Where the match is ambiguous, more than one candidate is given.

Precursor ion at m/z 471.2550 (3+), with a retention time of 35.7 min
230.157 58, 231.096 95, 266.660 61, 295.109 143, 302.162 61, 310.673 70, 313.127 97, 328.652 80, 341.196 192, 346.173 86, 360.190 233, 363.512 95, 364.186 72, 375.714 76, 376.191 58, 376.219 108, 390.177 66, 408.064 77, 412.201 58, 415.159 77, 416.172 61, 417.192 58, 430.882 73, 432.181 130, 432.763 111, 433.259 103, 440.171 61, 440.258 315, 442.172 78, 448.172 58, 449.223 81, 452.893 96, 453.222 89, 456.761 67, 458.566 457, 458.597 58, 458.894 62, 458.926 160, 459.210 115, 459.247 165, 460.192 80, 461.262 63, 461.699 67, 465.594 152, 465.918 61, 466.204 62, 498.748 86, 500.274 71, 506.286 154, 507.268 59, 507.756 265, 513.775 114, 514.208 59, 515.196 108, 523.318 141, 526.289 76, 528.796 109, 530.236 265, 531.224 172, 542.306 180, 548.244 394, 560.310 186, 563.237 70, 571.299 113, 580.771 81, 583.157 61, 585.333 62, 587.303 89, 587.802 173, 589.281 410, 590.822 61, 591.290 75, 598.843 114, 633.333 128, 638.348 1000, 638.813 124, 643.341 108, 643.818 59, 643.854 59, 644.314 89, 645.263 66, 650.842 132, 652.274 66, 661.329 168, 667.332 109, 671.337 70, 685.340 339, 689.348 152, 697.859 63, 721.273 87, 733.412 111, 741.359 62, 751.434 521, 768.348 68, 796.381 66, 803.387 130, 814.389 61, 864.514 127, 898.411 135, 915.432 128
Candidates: {"QSNFAILDFTKK": "confident"}
Calculated mass: 1410.7507 Da
Precursor mass error: -5.3 ppm
Intensity explained: 27%
Cleavages seen: 6 of 11
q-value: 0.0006
From protein: Phosphoenolpyruvate carboxykinase (ATP) (pckA, A0AAC9D2D7)
Peak annotations:
310.673: y5-H2O^2
376.219: y6^2
432.763: y7^2
523.318: y4
530.236: b5-H2O
531.224: b5-NH3
548.244: b5
598.843: y10^2
633.333: b11^2
638.348: y5
661.329: b6
733.412: y6-H2O
751.434: y6
864.514: y7

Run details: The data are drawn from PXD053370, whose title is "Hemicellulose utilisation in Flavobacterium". Sample origin: Flavobacterium sp. F52. Recorded for this sample: material: whole cells; medium: minimal A medium with glucose. Digest: trypsin. The instrument was Orbitrap Fusion.